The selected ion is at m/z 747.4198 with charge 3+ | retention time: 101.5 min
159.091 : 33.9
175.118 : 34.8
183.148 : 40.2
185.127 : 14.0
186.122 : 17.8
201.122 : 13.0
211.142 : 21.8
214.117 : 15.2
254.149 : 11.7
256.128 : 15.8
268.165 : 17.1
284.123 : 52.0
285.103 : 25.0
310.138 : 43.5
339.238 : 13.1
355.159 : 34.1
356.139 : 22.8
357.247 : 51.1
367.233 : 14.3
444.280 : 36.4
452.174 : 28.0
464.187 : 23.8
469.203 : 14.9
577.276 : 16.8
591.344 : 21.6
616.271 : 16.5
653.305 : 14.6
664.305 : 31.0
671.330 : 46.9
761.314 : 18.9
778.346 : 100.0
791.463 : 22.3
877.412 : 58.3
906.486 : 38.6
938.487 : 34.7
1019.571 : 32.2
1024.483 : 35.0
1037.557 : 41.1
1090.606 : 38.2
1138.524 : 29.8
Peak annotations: 357.247: y3 +PIK, 444.280: y4 +S, 591.344: y5 +F, 791.463: y7 +SI, 906.486: y8 +D, 1019.571: y9 +I, 1090.606: y10 +A, 671.330: b6, 938.487: b9 +PIG, 1037.557: b10 +V, 339.238: y3-H2O, 355.159: b3-NH3, 268.165: int. GLP, 367.233: int. PIGV
Likeliest peptide: NKEEGLPIGVIAIDSIFSPIK
Estimated probability: 99%
Chemical formula: C103H170N24O31
Theoretical neutral mass: 2239.2464 Da
Error: -3.9 ppm
Backbone bonds with an ion: 10 of 20
Source protein: DNA-directed RNA polymerase subunit alpha (rpoA, A0A0K2G9L2)
Organism: Nitrospira moscoviensis

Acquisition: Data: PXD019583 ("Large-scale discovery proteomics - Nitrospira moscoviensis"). This sample is of Nitrospira moscoviensis origin. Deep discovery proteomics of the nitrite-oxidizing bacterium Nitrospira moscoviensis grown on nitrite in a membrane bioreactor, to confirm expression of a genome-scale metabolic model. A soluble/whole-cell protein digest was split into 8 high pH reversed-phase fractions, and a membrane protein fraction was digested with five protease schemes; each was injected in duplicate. Sample details: run type: fraction series; strain: M-1; genome: NZ_CP011801.1; material: cells; medium: NOB mineral salts medium with nitrite; setting: membrane bioreactor, steady state; extract: soluble protein fraction, high pH reversed-phase fractionated; fraction: high pH fraction 7. Proteolytic enzyme: trypsin. The data come from Q Exactive.